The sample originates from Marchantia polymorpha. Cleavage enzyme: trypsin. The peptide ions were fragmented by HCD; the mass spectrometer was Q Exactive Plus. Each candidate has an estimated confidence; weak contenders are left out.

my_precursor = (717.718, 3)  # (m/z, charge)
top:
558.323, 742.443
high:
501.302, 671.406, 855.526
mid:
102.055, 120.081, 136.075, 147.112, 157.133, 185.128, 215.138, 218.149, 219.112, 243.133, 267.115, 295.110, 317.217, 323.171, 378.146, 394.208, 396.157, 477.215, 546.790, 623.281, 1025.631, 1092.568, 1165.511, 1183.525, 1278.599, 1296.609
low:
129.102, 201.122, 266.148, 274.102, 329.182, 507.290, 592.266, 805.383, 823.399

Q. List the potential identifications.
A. YMTVQSLSSEGLLALGPSVAK [near certain]

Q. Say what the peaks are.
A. imm. E at 102.055, y1-H2O at 129.102, imm. Y at 136.075, y1 at 147.112, internal LA-CO at 157.133, internal LA at 185.128, y2-NH3 at 201.122, y2 at 218.149, a2 at 267.115, internal SEG at 274.102, b2 at 295.110, y3 at 317.217, internal TVQ at 329.182, b3-H2O at 378.146, b3 at 396.157, b4-H2O at 477.215, y5 at 501.302, y6 at 558.323, b5 at 623.281, y7 at 671.406, y8 at 742.443, b7-H2O at 805.383, b7 at 823.399, y9 at 855.526, y11 at 1025.631, b11-H2O at 1165.511, b11 at 1183.525, b12-H2O at 1278.599, b12 at 1296.609

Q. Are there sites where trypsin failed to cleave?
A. No missed sites.

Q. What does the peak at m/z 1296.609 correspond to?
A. That's b12 at m/z 1296.609, in other words the first 12 residues (YMTVQSLSSEGL), charge 1+.